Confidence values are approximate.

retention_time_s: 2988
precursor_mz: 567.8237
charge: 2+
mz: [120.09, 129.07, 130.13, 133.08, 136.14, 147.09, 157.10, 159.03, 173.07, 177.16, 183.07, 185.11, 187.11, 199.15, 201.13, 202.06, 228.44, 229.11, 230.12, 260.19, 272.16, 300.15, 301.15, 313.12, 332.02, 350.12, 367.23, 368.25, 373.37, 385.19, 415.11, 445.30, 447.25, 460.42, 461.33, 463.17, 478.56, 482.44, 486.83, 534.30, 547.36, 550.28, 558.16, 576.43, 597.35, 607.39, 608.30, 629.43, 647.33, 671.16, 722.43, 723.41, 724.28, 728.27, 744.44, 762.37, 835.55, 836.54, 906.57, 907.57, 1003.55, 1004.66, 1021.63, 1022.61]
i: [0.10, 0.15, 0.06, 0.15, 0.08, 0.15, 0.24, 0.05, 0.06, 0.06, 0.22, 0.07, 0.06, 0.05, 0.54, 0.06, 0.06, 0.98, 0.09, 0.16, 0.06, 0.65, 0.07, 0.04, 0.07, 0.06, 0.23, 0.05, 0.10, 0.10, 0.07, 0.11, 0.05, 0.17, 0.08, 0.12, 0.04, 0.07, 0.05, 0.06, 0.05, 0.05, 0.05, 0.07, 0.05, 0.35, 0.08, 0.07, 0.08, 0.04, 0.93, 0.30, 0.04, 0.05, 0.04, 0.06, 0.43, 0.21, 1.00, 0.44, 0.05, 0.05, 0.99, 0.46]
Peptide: IDAIDFSLLK (high)
Mods: none
Precursor error: -0.3 ppm
Cleavages seen: 9 of 9
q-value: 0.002
Measured neutral mass: 1133.633 Da
Specificity: one end was not made by the enzyme
Ions assigned: imm F at 120.09, y1-H2O at 129.07, y1 at 147.09, a2 at 201.13, b2 at 229.11, y2 at 260.19, a3 at 272.16, b3 at 300.15, y3 at 373.37, a4 at 385.19, y4 at 460.42, y5 at 607.39, y5 isotope at 608.30, a6 at 647.33, y6 at 722.43, y6 isotope at 723.41, b7-H2O at 744.44, b7 at 762.37, y7 at 835.55, y7 isotope at 836.54, y8 at 906.57, y8 isotope at 907.57, y9-H2O at 1003.55, y9 at 1021.63, y9 isotope at 1022.61

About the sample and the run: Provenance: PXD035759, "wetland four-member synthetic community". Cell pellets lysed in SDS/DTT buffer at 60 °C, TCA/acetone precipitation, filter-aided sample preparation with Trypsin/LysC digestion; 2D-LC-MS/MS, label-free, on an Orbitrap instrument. Experimental condition: organism: Ruminiclostridium cellulolyticum + Desulfovibrio vulgaris + Methanospirillum hungatei + Methanosaeta concilii; strain: H10 + Hildenborough + JF-1 + GP6; material: cells (quad-culture cell pellet); medium: modified VM medium with 10 g/L cellulose. The enzyme used for digestion was trypsin. Precursors were fragmented using HCD; instrument: LTQ Orbitrap Elite. MS2 resolution: low (0.5 m/z tolerance).